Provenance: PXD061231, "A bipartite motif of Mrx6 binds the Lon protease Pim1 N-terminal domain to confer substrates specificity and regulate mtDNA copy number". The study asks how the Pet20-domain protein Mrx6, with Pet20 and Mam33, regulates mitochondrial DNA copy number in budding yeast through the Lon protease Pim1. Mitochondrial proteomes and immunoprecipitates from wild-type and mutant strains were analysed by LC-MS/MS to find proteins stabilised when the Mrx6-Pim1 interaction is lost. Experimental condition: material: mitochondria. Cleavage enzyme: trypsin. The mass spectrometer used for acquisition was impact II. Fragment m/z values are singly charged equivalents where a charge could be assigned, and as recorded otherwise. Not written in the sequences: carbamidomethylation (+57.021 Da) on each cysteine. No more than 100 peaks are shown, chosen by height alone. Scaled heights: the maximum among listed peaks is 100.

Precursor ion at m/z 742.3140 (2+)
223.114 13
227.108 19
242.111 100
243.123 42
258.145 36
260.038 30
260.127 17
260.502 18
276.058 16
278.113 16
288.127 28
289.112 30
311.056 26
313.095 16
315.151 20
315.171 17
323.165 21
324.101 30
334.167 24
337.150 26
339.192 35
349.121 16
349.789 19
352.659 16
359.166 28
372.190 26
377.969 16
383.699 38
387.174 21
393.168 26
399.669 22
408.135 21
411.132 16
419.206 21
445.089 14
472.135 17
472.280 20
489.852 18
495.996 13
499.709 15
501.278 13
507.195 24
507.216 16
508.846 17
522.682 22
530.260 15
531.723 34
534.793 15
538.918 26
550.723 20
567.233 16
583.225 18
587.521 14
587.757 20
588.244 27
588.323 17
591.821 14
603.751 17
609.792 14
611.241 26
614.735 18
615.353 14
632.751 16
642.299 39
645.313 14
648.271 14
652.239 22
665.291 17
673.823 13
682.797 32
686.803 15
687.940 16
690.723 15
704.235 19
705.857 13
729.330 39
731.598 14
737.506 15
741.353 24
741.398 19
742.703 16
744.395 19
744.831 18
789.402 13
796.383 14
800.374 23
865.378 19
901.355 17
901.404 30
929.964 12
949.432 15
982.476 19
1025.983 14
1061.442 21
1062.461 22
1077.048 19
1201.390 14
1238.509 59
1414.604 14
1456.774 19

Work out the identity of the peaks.
642.299 y5 | 729.330 y6 +S | 800.374 y7 +A | 1061.442 y9 +CT | 260.127 b3 +STA | 583.225 b5 +YC | 603.751 y10-18^2+

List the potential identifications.
STAYCTASSYNMK (0.99)

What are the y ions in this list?
y5, y6, y7 and y9.